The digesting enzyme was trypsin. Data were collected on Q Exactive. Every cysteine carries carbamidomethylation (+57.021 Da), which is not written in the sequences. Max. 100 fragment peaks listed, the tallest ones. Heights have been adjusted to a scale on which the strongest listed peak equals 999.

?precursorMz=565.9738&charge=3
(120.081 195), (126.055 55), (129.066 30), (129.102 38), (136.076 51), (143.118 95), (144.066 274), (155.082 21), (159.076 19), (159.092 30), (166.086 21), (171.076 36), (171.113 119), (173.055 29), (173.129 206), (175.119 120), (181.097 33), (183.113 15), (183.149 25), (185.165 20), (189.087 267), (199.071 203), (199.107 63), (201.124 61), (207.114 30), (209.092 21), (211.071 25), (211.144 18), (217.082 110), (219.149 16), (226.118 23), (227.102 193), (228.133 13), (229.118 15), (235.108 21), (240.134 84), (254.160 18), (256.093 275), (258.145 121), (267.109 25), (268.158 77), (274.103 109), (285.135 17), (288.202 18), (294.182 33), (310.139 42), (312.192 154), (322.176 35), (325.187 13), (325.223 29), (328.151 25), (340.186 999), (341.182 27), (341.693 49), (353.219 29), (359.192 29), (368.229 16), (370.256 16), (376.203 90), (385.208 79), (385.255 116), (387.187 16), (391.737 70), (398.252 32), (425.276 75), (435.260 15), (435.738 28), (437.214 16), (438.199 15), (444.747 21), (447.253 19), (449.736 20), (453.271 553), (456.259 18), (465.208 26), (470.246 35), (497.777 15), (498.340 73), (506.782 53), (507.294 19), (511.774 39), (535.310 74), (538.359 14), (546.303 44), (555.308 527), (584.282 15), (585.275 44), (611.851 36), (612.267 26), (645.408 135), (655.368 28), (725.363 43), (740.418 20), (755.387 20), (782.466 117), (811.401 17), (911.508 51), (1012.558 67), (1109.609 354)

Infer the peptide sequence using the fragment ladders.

Precursor m/z = 565.9738, charge = 3+, neutral mass = 1694.900 Da.

y-ion series, C-terminus onward, starting at 19.018 (water plus a proton):
y1 175.119: +156.101 = R
y2 288.202: +113.083 = L/I
y3 385.255: +97.053 = P
y4 498.340: +113.085 = L/I
y5 645.408: +147.068 = F
y6 782.466: +137.058 = H
y7 911.508: +129.042 = E
y8 1012.558: +101.050 = T
y9 1109.609: +97.051 = P
Remaining mass between the last y ion and MH+: 586.30 = an unassigned stretch

The b series is read from the N-terminus and starts from a proton (1.007):
b2 217.082: +216.075 = a gap (could be D + T, or E + S, in either order)
b3 274.103: +57.021 = G
b4 387.187: +113.084 = L/I

Joining the ladders at b 387.187 and y 1109.609: 200.12 = a gap (could be L/I + S, or T + V, in either order)

Together the steps give <gap 216.075>GL<gap 200.12>PTEHFLPLR, with each open stretch written as its mass. L stands for leucine or isoleucine, which have the same mass.

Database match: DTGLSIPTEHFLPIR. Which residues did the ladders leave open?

216.075: DT, 216.075 by calculation
200.12: SI, 200.116 by calculation
The peptide's calculated mass is 1694.899 Da.

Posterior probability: 99%
Fragment annotation: 555.308: y9 2+, 1109.609: y9, 256.093: b3-H2O, 189.087: a2, 199.071: b2-H2O, 120.081: immonium F, 312.192: internal IPT, 645.408: y5, 258.145: internal GLS, 175.119: y1, 782.466: y6, 385.255: y3, 217.082: b2, 274.103: b3, 240.134: internal GLS-H2O, 498.340: y4, 391.737: y6 2+, 1012.558: y8, 506.782: y8 2+, 911.508: y7, 546.303: y9-H2O 2+, 725.363: internal PTEHFL, 310.139: internal PTE-H2O, 611.851: y10 2+, 294.182: internal IPT-H2O, 359.192: a4, 655.368: y11 2+, 465.208: internal PTEH, 328.151: internal PTE, 740.418: y13 2+, 447.253: y7-H2O 2+, 288.202: y2, 456.259: y7 2+, 387.187: b4, 368.229: y3-NH3, 497.777: y8-H2O 2+